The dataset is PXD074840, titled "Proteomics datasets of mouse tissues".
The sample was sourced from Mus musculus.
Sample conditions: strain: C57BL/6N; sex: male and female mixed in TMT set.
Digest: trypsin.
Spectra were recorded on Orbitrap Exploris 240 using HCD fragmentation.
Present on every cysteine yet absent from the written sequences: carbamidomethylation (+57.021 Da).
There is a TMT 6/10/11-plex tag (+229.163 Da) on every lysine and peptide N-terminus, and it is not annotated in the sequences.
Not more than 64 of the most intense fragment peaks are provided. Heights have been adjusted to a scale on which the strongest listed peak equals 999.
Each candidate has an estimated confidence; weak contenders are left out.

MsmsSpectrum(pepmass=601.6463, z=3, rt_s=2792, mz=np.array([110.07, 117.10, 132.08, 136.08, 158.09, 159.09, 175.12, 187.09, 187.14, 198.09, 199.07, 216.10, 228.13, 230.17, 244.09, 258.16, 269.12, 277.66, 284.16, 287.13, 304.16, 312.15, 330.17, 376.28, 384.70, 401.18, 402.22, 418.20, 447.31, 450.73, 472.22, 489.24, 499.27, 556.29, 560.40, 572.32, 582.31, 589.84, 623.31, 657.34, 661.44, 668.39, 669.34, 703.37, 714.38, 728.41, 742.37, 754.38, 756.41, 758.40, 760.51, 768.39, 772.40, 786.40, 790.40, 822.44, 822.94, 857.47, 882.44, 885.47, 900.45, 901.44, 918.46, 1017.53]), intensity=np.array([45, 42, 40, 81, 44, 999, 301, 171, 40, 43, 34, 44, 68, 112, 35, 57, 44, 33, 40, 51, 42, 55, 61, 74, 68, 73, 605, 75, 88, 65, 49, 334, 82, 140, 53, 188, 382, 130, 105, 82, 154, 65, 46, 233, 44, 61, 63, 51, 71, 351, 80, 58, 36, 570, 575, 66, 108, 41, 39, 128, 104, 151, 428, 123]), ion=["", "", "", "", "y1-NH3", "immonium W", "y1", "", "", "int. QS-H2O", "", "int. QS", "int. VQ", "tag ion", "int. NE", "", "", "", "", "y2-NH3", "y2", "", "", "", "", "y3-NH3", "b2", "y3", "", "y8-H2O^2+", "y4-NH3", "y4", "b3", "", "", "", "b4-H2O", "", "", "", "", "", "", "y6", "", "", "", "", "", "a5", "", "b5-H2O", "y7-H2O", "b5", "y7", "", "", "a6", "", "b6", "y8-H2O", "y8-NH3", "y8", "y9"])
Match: GDPTWVQSTIANER (confident, 99%)
Molecular formula: C75[13C]4H124N21[15N]O26; Monoisotopic mass: 1801.9162 Da; Precursor mass error: +0.5 ppm; Explained intensity: 71%; Backbone bonds with an ion: 10 of 13; Protein's organism: Mus musculus; Neutral mass: 1801.917 Da